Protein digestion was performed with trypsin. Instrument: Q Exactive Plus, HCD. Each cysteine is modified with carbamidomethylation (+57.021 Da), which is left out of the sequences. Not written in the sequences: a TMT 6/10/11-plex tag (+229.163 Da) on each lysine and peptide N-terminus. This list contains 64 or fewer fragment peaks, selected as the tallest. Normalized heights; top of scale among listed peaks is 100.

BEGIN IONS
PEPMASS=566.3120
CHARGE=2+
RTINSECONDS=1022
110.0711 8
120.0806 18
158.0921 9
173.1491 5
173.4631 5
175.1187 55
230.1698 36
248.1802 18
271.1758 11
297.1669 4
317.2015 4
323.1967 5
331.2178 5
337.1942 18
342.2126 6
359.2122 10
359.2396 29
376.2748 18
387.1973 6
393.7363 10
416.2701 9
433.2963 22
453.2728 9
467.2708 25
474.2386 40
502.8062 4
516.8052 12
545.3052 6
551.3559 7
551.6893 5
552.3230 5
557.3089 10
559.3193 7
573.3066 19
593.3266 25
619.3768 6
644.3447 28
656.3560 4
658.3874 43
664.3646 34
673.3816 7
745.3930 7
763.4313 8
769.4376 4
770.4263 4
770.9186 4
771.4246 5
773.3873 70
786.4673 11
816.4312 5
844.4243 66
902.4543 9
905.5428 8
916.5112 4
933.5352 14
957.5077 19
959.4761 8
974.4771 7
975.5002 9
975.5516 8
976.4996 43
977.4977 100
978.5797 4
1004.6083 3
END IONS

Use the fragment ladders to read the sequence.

The 2+ precursor ion, m/z 566.3120, has neutral mass 1130.609 Da.

y series, C-terminal end first, starting from the mass of water plus a proton (19.018):
y1 175.1187: +156.1009 = R
y3 359.2396: +184.1209 = a gap consistent with A + L/I
y5 559.3193: +200.0797 = a gap consistent with A + E
y6 658.3874: +99.0681 = V
Going from the last y ion to the whole peptide (MH+): 473.23 = a gap consistent with D + E, after taking off the terminal +229.16

b series, read from the N-terminus, beginning at a proton (1.007):
b1 359.2122: +358.2049 = E with the terminal +229.16
b2 474.2386: +115.0264 = D
b3 573.3066: +99.0680 = V
b4 644.3447: +71.0381 = A
b5 773.3873: +129.0426 = E
b6 844.4243: +71.0370 = A
b7 957.5077: +113.0834 = L/I
From the last b ion to the whole peptide (MH+, less water): 156.10 = R

The matched peptide reads EDVAEALR and has a calculated mass of 1130.613 Da. The mass differences alone cannot distinguish L from I.

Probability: 99%
Peak labels:
- 158.09: y1-17
- 175.12: y1
- 230.17: whole tag
- 271.18: y2-17
- 331.22: a1
- 342.21: y3-17
- 359.21: b1
- 359.24: y3
- 474.24: b2
- 557.31: precursor-18^2+
- 559.32: y5
- 573.31: b3
- 644.34: b4
- 658.39: y6
- 745.39: a5
- 773.39: b5
- 816.43: a6
- 844.42: b6
- 957.51: b7